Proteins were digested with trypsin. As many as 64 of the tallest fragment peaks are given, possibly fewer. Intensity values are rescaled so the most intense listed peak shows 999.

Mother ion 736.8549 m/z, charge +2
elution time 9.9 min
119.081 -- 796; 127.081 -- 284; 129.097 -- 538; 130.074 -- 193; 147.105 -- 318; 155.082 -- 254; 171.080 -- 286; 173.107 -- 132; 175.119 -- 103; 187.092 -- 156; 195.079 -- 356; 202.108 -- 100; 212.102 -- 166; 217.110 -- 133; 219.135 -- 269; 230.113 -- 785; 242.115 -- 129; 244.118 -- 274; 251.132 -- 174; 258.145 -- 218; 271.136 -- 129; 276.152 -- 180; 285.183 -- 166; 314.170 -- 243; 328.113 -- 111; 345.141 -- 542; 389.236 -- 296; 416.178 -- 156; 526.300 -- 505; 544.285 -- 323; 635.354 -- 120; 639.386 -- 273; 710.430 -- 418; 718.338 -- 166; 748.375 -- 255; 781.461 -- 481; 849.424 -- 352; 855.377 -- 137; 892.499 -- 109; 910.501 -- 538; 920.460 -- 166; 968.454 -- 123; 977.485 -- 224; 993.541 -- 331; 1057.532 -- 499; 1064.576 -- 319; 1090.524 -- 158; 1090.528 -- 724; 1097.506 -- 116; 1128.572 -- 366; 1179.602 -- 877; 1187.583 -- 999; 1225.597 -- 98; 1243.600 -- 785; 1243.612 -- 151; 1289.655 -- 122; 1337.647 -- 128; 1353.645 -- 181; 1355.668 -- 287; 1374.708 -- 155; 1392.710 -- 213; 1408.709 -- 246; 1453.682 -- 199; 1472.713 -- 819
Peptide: TQDAM[Oxidation]EAALHLEK
Confidence: very strong
Elemental formula: C61H101N17O23S | Share of listed intensity explained: 47% | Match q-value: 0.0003 | Measured neutral mass: 1471.695 Da | Stretches of unproven order: T1-Q2, E12-K13
Peak assignments: 212.102 [b2-H2O] | 230.113 [b2] | 258.145 [y2-H2O] | 276.152 [y2] | 328.113 [b3-NH3] | 345.141 [b3] | 389.236 [y3] | 416.178 [b4] | 526.300 [y4] | 639.386 [y5] | 710.430 [y6] | 781.461 [y7] | 892.499 [y8-H2O] | 910.501 [y8] | 993.541 [y9-CH4SO] | 1057.532 [y9] | 1064.576 [y10-CH4SO] | 1128.572 [y10] | 1179.602 [y11-CH4SO] | 1225.597 [y11-H2O] | 1243.600 [y11] | 1353.645 [y12-H2O] | 1472.713 [precursor]